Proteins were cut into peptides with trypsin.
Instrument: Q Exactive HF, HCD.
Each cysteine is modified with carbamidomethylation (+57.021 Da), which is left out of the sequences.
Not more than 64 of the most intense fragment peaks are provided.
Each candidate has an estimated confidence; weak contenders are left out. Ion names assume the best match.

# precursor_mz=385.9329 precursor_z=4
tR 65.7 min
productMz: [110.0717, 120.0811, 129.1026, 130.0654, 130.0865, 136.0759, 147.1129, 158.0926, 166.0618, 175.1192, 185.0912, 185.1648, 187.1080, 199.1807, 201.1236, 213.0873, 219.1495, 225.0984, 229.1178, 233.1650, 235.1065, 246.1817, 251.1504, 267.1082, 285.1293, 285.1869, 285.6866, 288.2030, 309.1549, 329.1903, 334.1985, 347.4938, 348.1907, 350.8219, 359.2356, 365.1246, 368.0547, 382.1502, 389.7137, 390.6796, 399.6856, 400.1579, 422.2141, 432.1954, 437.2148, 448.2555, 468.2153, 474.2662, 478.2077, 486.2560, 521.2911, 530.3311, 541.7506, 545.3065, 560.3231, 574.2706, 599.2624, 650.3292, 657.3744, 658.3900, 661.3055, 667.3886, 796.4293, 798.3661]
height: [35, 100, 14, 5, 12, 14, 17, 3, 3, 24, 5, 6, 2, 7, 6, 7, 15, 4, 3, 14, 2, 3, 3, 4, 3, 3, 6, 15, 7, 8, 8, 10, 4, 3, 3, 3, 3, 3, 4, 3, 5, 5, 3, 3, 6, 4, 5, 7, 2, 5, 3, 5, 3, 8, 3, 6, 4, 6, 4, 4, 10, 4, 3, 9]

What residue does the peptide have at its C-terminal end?
R, arginine.

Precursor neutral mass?
The value is 1539.702 Da, the product of (m/z − 1.00728) and 4.

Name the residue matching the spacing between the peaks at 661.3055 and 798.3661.
Gap: 137.0606 | Match: histidine (H) | Residue mass: 137.0589

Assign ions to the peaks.
110.0717 [imm(H)]; 120.0811 [imm(F)]; 158.0926 [y1-NH3]; 175.1192 [y1]; 185.0912 [internal PD-CO]; 213.0873 [internal PD]; 219.1495 [a2]; 225.0984 [internal HS]; 390.6796 [y6-H2O++]; 399.6856 [y6++]; 432.1954 [y10+++]; 437.2148 [y3]; 468.2153 [y7++]; 541.7506 [y8++]; 574.2706 [y4]; 599.2624 [y9++]; 661.3055 [y5]; 798.3661 [y6]

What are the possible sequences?
  VFPDFHHSHFDR, 99%

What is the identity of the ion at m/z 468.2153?
Peak m/z 468.2153 -> y7++: the last 7 residues (HHSHFDR), charge 2+.

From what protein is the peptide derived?
Piezo-type mechanosensitive ion channel component 1 (pezo-1, A0A061ACU2, Caenorhabditis elegans), residues 972 to 983.

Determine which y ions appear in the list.
y1, y3, y4, y5, y6, y7, y8, y9 and y10.

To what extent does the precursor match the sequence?
Against the calculated m/z of 385.9325, the error is +1.1 ppm.